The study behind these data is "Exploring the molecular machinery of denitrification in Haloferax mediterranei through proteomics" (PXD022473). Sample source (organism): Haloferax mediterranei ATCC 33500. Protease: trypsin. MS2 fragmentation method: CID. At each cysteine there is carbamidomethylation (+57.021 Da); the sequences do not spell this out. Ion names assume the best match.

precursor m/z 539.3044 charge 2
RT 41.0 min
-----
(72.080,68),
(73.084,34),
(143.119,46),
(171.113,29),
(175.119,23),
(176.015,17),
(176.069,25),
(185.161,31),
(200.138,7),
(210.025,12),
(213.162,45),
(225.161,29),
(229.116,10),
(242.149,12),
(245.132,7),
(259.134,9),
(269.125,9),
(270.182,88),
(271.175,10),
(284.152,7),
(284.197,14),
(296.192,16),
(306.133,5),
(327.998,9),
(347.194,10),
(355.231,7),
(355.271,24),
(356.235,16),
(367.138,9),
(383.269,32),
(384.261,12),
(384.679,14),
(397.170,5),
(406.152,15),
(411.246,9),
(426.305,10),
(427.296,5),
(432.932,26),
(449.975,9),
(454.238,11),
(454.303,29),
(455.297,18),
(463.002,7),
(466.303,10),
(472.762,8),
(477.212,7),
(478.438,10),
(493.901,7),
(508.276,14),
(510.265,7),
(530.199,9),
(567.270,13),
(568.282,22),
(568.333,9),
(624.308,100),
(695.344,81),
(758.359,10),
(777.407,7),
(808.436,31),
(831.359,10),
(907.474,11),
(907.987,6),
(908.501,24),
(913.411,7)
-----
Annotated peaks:
  72.080 imm. V
  143.119 a2
  171.113 b2
  175.119 y1
  213.162 internal-VL
  242.149 internal-LAG
  270.182 b3
  284.152 y5 2+
  284.197 internal-VLA
  355.271 a4
  383.269 b4
  426.305 a5
  454.303 b5
  510.265 y4
  624.308 y6
  695.344 y7
  808.436 y8
Match: AVVLAGGYATR (99%)
Elemental formula: C48H80N14O14; Monoisotopic mass: 1076.5978 Da; Precursor error: -3.3 ppm; Bonds covered: 7 of 10; Protein: Glucose-1-phosphate thymidylyltransferase (graD, I3R3I7); Neutral mass: 1076.594 Da